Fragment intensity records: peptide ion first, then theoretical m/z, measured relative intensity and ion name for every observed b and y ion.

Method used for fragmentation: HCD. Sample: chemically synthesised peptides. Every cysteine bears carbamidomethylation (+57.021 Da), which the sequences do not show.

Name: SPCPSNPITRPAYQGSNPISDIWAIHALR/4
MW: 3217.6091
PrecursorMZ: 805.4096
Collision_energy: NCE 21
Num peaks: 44
175.119 110 y1
185.092 143 b2
248.653 54 y4++
288.203 74 y2
305.195 62 y5++
340.714 46 y6++
345.123 319 b3
359.240 154 y3
433.753 228 y7++
490.295 190 y8++
496.299 265 y4
555.772 90 b10++
591.325 93 y10++
604.298 76 b11++
609.383 184 y5
639.817 37 b12++
643.250 132 b6
680.420 244 y6
696.393 150 y12++
703.701 30 y19+++
721.348 61 b13++
753.415 46 y13++
785.378 290 b14++
789.417 55 y21+++
813.888 57 b15++
825.442 81 y15++
857.404 81 b16++
859.463 371 y23+++
866.500 517 y7
897.477 63 y24+++
914.426 471 b17++
926.488 62 y25+++
954.133 48 b26+++
958.839 999 y26+++
977.812 45 b27+++
1006.521 40 y18++
1012.182 194 y27+++
1015.506 66 b28+++
1019.494 81 b19++
1094.611 53 y9
1120.524 260 b21++
1177.066 146 b22++
1181.643 224 y10
1391.779 52 y12

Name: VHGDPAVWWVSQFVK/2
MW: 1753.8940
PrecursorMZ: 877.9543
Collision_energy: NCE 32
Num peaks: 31
147.113 116 y1
237.135 999 b2
246.181 100 y2
294.156 174 b3
393.250 103 y3
409.183 534 b4
431.714 10 b8++
521.308 61 y4
524.754 92 b9++
574.288 44 b10++
577.273 152 b6
608.340 291 y5
617.804 10 b11++
676.341 201 b7
707.409 153 y6
755.367 24 b13++
828.420 326 y14++
862.421 135 b8
893.488 227 y7
1048.500 103 b9
1079.567 262 y8
1147.568 66 b10
1178.636 72 y9
1234.600 15 b11
1249.673 24 y10
1346.726 499 y11
1362.659 33 b12
1461.753 71 y12
1509.727 26 b13
1518.774 336 y13
1608.796 16 b14

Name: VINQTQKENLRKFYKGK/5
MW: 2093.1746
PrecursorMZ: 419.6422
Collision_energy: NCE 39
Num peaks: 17
147.113 999 y1
204.134 721 y2
213.160 92 b2
321.684 110 y5++
327.203 106 b3
332.229 217 y3
455.261 37 b4
463.782 39 y7++
471.256 72 b8++
495.293 148 y4
577.346 93 y9++
641.867 116 y10++
642.361 208 y5
705.914 115 y11++
770.456 60 y6
812.462 46 b7
1282.727 35 y10